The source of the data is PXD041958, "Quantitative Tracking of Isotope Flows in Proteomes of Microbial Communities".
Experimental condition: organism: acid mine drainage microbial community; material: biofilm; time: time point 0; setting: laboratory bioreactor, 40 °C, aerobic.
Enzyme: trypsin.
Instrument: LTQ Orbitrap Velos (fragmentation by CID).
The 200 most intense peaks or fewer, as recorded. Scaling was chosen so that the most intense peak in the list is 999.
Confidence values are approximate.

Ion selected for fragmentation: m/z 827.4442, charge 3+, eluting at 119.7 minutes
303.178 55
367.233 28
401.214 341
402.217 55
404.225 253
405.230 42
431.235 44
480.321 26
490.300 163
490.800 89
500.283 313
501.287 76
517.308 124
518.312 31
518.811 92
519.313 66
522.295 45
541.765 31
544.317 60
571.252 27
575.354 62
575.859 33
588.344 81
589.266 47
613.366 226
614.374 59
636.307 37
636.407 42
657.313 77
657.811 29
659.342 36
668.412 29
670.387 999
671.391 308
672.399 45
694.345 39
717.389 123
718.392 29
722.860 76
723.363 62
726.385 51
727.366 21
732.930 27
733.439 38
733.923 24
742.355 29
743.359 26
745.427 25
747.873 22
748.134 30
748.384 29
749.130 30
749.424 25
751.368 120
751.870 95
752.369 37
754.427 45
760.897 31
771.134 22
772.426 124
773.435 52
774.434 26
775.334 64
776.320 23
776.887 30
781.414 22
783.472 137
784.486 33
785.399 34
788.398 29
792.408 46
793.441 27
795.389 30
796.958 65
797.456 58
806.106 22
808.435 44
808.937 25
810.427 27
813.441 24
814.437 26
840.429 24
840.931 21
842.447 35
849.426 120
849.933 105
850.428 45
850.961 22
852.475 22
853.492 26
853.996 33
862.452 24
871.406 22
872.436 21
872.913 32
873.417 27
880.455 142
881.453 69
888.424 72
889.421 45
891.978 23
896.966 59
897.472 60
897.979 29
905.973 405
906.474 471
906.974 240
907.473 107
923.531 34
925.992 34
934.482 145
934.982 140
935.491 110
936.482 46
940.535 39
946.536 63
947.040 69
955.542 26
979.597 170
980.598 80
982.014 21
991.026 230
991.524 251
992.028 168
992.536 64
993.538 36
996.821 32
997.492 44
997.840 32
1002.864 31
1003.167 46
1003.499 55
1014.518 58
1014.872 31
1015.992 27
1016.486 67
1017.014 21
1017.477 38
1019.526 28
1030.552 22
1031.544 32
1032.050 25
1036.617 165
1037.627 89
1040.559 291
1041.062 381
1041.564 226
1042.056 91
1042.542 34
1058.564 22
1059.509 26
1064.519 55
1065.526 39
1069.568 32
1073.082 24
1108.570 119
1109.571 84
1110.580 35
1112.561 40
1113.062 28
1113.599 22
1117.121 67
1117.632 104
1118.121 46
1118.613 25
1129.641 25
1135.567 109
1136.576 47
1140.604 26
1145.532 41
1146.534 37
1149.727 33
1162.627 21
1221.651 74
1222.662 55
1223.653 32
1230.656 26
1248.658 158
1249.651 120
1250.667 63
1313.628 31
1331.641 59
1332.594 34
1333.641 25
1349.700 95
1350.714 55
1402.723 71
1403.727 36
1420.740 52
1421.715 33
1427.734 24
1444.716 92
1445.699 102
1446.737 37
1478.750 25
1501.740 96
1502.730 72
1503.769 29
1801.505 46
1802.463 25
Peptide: SLDSWWLQESVLGPVLGIVPER
Confidence in the match: secure, 99%
PTMs: none
Elemental formula: C115H178N28O33
Calculated mass: 2479.3111 Da
Mass error: -0.1 ppm
Intensity explained: 32%
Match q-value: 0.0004
Explained peaks:
401.21	y(3)
500.28	y(4)
613.37	y(5)
670.39	y(6)
783.47	y(7)
979.60	y(9)
490.30	y(9)++
1036.62	y(10)
518.81	y(10)++
575.35	y(11)++
668.41	y(13)++
732.93	y(14)++
796.96	y(15)++
853.49	y(16)++
946.54	y(17)++
1140.60	y(20)++
589.27	b(5)
775.33	b(6)
888.42	b(7)
1016.49	b(8)
1145.53	b(9)
1331.64	b(11)
1444.72	b(12)
1501.74	b(13)
571.25	b(5)-H2O
1313.63	b(11)-H2O
367.23	internal VLGP
480.32	internal PVLGI
402.22	y(3) 13C
490.80	y(9)++ 13C
501.29	y(4) 13C
519.31	y(10)++ 13C
575.86	y(11)++ 13C
614.37	y(5) 13C
671.39	y(6) 13C
672.40	y(6) 13C2
797.46	y(15)++ 13C
854.00	y(16)++ 13C
889.42	b(7) 13C
947.04	y(17)++ 13C
980.60	y(9) 13C
1037.63	y(10) 13C
1146.53	b(9) 13C